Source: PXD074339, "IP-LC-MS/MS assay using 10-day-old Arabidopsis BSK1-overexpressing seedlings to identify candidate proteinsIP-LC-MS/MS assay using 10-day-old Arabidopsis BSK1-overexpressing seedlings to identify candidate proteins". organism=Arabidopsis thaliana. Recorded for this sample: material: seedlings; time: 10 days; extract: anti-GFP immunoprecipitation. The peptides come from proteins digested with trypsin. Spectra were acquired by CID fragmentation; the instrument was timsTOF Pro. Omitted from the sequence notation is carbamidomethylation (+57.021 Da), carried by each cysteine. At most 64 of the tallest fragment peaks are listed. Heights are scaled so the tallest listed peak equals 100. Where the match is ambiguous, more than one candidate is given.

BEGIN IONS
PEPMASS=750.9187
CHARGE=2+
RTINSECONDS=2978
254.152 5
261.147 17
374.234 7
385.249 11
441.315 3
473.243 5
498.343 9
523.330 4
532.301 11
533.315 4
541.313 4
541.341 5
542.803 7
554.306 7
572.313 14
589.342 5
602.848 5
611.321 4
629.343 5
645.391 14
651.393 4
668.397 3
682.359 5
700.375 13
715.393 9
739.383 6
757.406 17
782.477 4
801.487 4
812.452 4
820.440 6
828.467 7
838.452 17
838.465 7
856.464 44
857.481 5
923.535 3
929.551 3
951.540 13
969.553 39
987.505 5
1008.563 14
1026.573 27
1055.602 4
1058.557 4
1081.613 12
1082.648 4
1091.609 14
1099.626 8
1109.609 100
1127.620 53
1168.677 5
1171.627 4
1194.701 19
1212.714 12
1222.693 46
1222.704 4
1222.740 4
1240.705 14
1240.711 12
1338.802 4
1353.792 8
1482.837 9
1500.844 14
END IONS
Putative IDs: {"EGGKTVGAGVIGTILE": "99%"}
Calculated mass: 1499.8195 Da
Precursor mass error: +2.2 ppm
Intensity explained: 71%
Backbone bonds with an ion: 9 of 15
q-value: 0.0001
Precursor neutral mass: 1499.823 Da
Residues the ladder does not order: E1-T5, G7-A8, G9-V10
Peaks accounted for: {"y2 +LE": 261.147, "y3 +I": 374.234, "y5 +GT": 532.301, "y6 +I": 645.391, "y8 +GV": 801.487, "y10 +GA": 929.551, "b5": 473.243, "b6 +V": 572.313, "b8 +GA": 700.375, "b10 +GV": 856.464, "b11 +I": 969.553, "b12 +G": 1026.573, "b13 +T": 1127.620, "b14 +I": 1240.705, "b15 +L": 1353.792, "b6-H2O": 554.306, "b7-H2O": 611.321, "b8-H2O": 682.359, "b9-H2O": 739.383, "b10-H2O": 838.452, "b11-H2O": 951.540, "b12-H2O": 1008.563, "b13-H2O": 1109.609, "b14-H2O": 1222.693, "b15-H2O²⁺": 668.397, "a10": 828.467, "a13": 1099.626, "a14": 1212.714, "parent": 1500.844, "IGTI internal": 385.249}